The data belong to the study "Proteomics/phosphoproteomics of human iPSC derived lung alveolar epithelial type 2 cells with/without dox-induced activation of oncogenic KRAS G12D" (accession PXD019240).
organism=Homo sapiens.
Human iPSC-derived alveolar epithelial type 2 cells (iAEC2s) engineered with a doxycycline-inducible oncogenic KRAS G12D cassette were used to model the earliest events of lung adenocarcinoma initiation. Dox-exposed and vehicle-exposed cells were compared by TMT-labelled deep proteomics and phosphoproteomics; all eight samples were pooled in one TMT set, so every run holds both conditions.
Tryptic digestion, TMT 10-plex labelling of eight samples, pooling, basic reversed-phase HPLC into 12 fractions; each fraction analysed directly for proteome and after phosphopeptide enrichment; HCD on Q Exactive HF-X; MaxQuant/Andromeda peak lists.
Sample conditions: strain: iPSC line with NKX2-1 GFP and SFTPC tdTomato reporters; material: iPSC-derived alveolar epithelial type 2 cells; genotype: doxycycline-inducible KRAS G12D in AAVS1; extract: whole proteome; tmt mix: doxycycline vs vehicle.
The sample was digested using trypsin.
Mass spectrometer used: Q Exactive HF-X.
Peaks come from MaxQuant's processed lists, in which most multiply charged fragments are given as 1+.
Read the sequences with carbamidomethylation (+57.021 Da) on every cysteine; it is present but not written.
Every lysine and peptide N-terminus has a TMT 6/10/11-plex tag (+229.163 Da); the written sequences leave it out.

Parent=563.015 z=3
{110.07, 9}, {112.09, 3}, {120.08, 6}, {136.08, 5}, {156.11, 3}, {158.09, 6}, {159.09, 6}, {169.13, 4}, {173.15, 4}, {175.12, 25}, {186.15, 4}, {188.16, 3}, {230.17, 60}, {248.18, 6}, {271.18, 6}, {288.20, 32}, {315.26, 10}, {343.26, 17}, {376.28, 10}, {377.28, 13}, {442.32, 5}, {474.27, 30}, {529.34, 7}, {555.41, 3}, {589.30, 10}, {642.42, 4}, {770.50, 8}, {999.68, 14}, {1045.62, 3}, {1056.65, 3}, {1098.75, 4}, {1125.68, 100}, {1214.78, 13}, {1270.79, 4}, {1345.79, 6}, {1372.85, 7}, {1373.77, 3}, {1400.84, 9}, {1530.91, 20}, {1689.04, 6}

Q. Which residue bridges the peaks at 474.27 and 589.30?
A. The residue mass of asparagine (N) with deamidation is 115.03, which matches the gap of 115.03.

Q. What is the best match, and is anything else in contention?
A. LWLKVN[Deamidated]GELR
Chance of being right: 99%

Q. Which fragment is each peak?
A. {"y1": 175.12, "y2": 288.20, "y4": 474.27, "y5": 589.30, "y7": 1045.62, "b1": 343.26, "b2": 529.34, "b3": 642.42, "b4": 999.68, "b5": 1098.75, "b7": 1270.79, "y1-NH3": 158.09, "y2-NH3": 271.18, "a1": 315.26, "imm(R-NH3)": 112.09, "imm(W)": 159.09, "intact tag": 230.17}

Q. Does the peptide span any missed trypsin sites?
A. Missed after K4; count 1.

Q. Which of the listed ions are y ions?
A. y1, y2, y4, y5 and y7.

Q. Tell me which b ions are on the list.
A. b1, b2, b3, b4, b5 and b7.

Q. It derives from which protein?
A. Oxaloacetate tautomerase FAHD1, mitochondrial (FAHD1, Q6P587), residues 145 to 154.